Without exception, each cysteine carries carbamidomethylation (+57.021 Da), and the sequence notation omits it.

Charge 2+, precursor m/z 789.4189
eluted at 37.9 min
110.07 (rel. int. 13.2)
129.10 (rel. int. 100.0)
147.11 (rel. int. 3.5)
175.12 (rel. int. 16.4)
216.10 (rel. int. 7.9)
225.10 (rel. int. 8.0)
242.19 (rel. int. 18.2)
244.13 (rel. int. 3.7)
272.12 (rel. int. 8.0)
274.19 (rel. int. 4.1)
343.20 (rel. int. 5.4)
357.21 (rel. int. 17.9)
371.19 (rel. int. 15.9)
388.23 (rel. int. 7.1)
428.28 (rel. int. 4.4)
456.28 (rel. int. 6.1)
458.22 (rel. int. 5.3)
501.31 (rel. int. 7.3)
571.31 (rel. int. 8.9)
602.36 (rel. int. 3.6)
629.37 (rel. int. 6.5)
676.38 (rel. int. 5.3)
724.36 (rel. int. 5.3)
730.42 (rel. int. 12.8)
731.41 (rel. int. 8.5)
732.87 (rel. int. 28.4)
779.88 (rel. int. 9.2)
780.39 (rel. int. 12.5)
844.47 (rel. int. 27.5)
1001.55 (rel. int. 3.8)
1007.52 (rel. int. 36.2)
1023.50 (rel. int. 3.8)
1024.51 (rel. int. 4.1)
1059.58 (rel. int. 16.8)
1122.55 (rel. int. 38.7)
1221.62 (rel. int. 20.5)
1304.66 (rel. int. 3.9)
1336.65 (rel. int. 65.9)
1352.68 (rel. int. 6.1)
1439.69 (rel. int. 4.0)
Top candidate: IKDVDYNTQLNVR
Confidence: 99%
Modifications: none
Formula: C68H112N20O23
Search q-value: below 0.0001
Fragment ions: y1 = 175.12 | y2 = 274.19 | y3 = 388.23 | y4 = 501.31 | y5 = 629.37 | y6 = 730.42 | y7 = 844.47 | y8 = 1007.52 | y9 = 1122.55 | y10 = 1221.62 | y11 = 1336.65 | y12(2+) = 732.87 | b2 = 242.19 | b3 = 357.21 | b4 = 456.28 | b5 = 571.31 | y12-NH3(2+) = 724.36 | a4 = 428.28 | internal-NT = 216.10 | internal-KD = 244.13 | internal-KDV = 343.20 | internal-KDVD = 458.22

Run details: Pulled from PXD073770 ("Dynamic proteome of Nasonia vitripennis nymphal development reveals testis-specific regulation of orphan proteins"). This sample is of Nasonia vitripennis origin. Proteolysis: trypsin. Instrument | Q Exactive HF.